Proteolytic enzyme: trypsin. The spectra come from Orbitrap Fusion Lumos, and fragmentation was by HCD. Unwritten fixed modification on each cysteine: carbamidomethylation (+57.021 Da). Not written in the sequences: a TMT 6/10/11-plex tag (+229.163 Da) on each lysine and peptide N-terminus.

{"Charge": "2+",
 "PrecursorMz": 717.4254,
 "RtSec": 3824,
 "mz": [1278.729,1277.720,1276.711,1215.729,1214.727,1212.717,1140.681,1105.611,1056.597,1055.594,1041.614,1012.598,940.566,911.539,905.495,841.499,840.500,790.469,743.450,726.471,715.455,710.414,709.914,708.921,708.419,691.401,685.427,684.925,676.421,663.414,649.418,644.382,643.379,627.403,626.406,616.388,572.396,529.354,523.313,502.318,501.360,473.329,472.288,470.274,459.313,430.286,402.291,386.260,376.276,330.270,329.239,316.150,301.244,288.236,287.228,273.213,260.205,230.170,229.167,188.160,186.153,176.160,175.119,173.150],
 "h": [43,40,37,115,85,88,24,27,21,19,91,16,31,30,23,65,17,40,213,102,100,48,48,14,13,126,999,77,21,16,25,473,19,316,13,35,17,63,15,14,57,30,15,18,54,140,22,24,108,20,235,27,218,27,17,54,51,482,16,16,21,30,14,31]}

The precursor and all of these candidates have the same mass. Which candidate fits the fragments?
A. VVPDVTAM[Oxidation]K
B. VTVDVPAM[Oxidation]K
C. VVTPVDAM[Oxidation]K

Best fit: B
Match counts for b and y ions: 6 for A, 13 for B and 9 for C.

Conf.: 99%
Fragment matches: {"precursor-CH4SO²⁺": 685.427, "intact tag": 230.170, "b4": 644.382, "y4-CH4SO": 627.403, "b1": 329.239, "a1": 301.244, "b5": 743.450, "b2": 430.286, "y4": 691.401, "y1": 376.276, "y5-CH4SO": 726.471, "a5": 715.455, "y8-CH4SO": 1041.614, "y6-CH4SO": 841.499, "b3": 529.354, "a3": 501.360, "y2-CH4SO": 459.313, "y5": 790.469, "a4": 616.388, "y7-CH4SO": 940.566, "b7": 911.539, "internal TVD": 316.150, "y8": 1105.611, "y6": 905.495, "a2": 402.291, "b6": 840.500, "y2": 523.313, "precursor-H2O²⁺ iso1": 708.921, "precursor-H2O²⁺": 708.419}